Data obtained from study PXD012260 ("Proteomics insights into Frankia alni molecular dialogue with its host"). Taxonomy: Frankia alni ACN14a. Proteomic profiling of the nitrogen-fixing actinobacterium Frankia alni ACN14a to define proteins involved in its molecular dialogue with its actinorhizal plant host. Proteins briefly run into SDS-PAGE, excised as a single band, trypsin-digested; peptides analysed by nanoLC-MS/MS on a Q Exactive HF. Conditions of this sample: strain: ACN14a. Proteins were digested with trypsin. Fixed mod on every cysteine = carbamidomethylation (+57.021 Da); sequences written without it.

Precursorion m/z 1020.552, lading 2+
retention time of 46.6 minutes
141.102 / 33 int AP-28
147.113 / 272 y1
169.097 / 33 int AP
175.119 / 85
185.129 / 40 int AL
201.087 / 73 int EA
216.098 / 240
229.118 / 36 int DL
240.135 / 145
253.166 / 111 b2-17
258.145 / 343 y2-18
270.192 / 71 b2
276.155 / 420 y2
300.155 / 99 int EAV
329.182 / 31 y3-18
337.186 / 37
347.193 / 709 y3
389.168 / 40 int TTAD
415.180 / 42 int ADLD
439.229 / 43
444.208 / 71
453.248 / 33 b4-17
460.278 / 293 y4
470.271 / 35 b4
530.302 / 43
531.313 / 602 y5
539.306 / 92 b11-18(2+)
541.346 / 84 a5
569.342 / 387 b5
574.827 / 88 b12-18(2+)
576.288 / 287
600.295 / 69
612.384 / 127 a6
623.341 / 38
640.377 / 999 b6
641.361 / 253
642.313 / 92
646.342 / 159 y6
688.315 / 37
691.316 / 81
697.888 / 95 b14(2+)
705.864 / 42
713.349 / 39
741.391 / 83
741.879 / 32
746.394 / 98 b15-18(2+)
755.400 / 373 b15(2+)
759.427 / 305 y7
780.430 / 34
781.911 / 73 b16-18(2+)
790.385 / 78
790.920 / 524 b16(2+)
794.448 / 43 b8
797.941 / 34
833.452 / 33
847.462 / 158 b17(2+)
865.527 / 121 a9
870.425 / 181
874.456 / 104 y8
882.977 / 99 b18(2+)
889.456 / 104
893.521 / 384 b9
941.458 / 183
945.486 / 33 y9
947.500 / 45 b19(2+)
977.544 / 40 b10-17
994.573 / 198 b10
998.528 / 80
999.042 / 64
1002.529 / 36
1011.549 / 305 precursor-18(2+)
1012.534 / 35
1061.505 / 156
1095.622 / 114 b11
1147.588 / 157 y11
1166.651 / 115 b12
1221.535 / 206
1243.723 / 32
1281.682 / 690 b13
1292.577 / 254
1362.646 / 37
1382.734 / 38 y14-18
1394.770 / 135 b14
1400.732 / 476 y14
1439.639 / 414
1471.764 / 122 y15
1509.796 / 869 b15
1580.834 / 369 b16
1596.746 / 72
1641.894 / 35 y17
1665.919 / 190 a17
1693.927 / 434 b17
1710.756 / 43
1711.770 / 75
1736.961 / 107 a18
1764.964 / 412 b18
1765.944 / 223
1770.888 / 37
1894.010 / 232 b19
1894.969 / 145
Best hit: LREAVAPGVTTADLDALAEK, confident
PTMs: none; Chemical formula: C88H150N24O31; Theoretical neutral mass: 2039.0899 Da; Share of listed intensity explained: 75%; Backbone bonds with an ion: 17 of 19; From protein: Methionine aminopeptidase (map, Q0RRP9); Location: 32-51; Species: Frankia alni; Measured neutral mass: 2039.089 Da
Likely also present: TNLDGVFACGDVVDHTYR/2 at m/z 1019.97, with 175.119 (y1), 216.098 (b2), 439.229 (y3), 444.208 (b4), 576.288 (y4), 691.316 (y5), 790.385 (y6), 889.456 (y7), 1061.505 (y9), 1221.535 (y10), 1292.577 (y11), 1439.639 (y12), 1710.756 (y15)